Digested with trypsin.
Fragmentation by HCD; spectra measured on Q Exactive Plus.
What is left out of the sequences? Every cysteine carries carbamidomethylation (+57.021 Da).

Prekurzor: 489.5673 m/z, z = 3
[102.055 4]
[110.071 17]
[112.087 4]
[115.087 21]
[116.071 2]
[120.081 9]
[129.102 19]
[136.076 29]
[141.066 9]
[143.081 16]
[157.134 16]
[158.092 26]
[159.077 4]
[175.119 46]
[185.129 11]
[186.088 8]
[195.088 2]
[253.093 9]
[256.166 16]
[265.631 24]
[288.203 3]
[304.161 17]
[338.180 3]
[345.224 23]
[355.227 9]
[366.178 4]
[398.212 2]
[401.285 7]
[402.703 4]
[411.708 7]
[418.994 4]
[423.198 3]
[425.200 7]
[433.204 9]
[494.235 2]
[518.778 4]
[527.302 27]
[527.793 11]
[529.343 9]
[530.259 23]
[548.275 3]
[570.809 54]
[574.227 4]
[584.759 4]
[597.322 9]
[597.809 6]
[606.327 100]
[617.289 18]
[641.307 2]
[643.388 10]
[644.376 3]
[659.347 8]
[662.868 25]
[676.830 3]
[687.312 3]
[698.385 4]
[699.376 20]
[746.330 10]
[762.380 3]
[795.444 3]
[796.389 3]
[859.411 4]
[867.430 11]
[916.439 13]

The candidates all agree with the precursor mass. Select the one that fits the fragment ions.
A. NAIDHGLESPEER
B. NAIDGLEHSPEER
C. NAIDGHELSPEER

Best fit: A
The number of matched b and y ions is 13 for A, 10 for B and 11 for C.

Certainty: 99%
Marked peaks: 175.119 [y1], 158.092 [a2], 265.631 [y4++], 530.259 [y4], 617.289 [y5], 304.161 [y2], 110.071 [imm H], 916.439 [y8], 746.330 [y6], 433.204 [y3], 186.088 [b2], 859.411 [y7], 102.055 [imm E], 112.087 [imm R-NH3], 584.759 [y10++], 366.178 [internal IDH], 676.830 [y12++], 423.198 [internal IDHG], 641.307 [y11++]